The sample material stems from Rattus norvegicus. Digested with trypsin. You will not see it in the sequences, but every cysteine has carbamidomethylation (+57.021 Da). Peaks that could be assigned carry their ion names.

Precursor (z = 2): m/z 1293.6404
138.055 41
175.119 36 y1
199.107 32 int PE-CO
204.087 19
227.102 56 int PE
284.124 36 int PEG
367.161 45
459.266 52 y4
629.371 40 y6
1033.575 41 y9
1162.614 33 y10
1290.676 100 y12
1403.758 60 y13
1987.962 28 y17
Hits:
1. LPEGTTYEEYLGAEYLQAVGNIR, 0.90
Mods: none
Theoretical neutral mass: 2585.2649 Da
Bonds covered: 8 of 22
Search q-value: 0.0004
Precursor neutral mass: 2585.266 Da
Order not shown by the fragments: L1-T6, Y7-Y10, G12-A13, Y15-Q17, A18-V19, G20-I22